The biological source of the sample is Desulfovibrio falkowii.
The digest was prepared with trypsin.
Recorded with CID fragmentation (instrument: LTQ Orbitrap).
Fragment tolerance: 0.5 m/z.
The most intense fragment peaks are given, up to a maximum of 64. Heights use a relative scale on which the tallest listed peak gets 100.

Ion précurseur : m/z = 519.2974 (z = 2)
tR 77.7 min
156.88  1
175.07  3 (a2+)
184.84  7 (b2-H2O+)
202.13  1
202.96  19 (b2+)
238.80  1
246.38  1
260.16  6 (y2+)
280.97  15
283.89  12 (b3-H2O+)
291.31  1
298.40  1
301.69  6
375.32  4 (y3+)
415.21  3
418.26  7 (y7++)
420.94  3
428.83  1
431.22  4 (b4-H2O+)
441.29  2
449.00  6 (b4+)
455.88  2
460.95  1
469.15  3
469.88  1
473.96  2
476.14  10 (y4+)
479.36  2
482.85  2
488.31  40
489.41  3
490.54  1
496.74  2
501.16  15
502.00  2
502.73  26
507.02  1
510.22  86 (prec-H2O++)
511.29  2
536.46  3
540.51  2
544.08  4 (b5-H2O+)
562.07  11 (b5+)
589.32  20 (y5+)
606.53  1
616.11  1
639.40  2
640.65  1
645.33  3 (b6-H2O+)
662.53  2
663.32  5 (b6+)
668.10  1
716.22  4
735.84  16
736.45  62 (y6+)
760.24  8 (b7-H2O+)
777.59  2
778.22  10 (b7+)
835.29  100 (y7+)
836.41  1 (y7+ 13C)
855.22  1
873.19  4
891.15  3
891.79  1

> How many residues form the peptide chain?
Peptide length = 9 residues.

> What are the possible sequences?
TTVFITDIK (near certain, 99%)

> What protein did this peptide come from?
RidA family protein (Defa_12540, A0ABQ0E7Y6), residues 76 to 84.